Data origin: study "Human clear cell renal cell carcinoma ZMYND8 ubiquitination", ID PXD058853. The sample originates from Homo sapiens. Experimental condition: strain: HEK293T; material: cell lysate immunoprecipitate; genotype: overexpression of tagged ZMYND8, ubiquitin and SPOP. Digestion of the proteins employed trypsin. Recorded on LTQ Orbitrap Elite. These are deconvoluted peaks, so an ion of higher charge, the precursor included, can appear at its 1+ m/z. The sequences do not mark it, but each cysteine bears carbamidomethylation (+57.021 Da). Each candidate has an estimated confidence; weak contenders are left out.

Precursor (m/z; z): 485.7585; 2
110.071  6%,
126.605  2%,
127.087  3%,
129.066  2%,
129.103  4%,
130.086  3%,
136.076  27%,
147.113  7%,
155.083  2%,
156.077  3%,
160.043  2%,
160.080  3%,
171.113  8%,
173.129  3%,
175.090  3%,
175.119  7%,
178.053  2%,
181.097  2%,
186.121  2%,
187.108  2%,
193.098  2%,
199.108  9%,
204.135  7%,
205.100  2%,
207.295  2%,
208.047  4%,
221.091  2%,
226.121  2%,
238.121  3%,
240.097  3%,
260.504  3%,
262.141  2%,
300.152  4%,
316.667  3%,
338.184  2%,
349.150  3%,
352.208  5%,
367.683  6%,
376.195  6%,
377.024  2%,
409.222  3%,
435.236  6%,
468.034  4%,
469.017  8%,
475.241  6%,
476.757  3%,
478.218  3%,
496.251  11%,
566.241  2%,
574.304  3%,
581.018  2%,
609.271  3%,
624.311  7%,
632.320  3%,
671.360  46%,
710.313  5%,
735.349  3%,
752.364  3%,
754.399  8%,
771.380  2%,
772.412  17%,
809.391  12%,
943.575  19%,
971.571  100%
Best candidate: TPTPVHYR (0.99)
Modifications: none | Elemental formula: C44H67N13O12 | Calculated monoisotopic mass: 969.5032 Da | Precursor mass error: -0.8 ppm | Explained intensity: 35% | Bond coverage: 7 of 7 | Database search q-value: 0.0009 | Source protein: Large ribosomal subunit protein bL28m (MRPL28, Q13084) | Residues: 37-44 | Taxon: Homo sapiens | Measured neutral mass: 969.502 Da | Residues the ladder does not order: none
Fragment ions:
  671.36 y5
  136.08 immonium Y
  772.41 y6
  199.11 b2
  171.11 a2
  754.40 y6-H2O
  175.12 y1
  475.24 y3
  110.07 immonium H
  435.24 y7++
  300.15 b3
  476.76 precursor-H2O++
  574.30 y4
  338.18 y2
  181.10 b2-H2O